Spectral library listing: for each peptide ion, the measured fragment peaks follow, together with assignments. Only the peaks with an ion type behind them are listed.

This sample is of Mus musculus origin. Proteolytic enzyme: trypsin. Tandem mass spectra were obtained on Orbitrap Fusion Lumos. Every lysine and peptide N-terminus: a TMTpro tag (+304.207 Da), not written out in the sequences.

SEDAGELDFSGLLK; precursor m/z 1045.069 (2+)
> 305.214 <28%> = cleaved tag
> 392.246 <34%> = b1
> 451.319 <100%> = y1
> 521.289 <16%> = b2
> 564.404 <66%> = y2
> 636.316 <100%> = b3
> 677.488 <21%> = y3
> 707.353 <38%> = b4
> 734.508 <44%> = y4
> 764.375 <24%> = b5
> 821.541 <33%> = y5
> 865.420 <23%> = a6
> 893.416 <66%> = b6
> 968.606 <38%> = y6
> 978.504 <10%> = a7
> 1006.499 <29%> = b7
> 1083.638 <36%> = y7
> 1103.516 <12%> = b8-H2O
> 1121.526 <91%> = b8
> 1196.722 <22%> = y8
> 1268.597 <29%> = b9
> 1337.622 <10%> = b10-H2O
> 1355.636 <13%> = b10
> 1382.775 <13%> = y10
> 1394.632 <13%> = b11-H2O
> 1412.652 <27%> = b11
> 1453.825 <28%> = y11
> 1497.738 <10%> = a12
> 1525.730 <34%> = b12
> 1638.816 <18%> = b13
> 1697.897 <8%> = y13
Confidence: confident, 99%

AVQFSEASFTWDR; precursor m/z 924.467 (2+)
> 120.081 <17%> = imm. F
> 175.119 <100%> = y1
> 305.214 <54%> = cleaved tag
> 348.257 <30%> = a1
> 376.252 <73%> = b1
> 459.200 <17%> = y3-NH3
> 475.320 <28%> = b2
> 560.245 <15%> = y4-NH3
> 577.271 <11%> = y4
> 603.379 <30%> = b3
> 750.450 <16%> = b4
> 882.410 <28%> = y7
> 966.528 <13%> = b6
> 1098.484 <23%> = y9
> 1106.589 <16%> = b8-H2O
> 1124.595 <15%> = b8
> 1373.621 <27%> = y11
> 1472.682 <41%> = y12
> 1673.802 <13%> = b12
Confidence: confident, 99%

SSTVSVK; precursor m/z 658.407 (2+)
> 305.214 <27%> = cleaved tag
> 364.251 <7%> = a1
> 392.246 <41%> = b1
> 451.286 <4%> = a2
> 451.319 <100%> = y1
> 461.267 <4%> = b2-H2O
> 479.278 <19%> = b2
> 550.387 <34%> = y2
> 552.330 <10%> = a3
> 562.314 <10%> = b3-H2O
> 580.324 <55%> = b3
> 619.408 <3%> = y3-H2O
> 637.419 <95%> = y3
> 651.398 <21%> = a4
> 661.382 <16%> = b4-H2O
> 679.392 <77%> = b4
> 736.487 <27%> = y4
> 738.430 <5%> = a5
> 748.414 <19%> = b5-H2O
> 766.424 <71%> = b5
> 847.481 <37%> = b6-H2O
> 865.492 <45%> = b6
> 924.566 <25%> = y6
Confidence: confident, 99%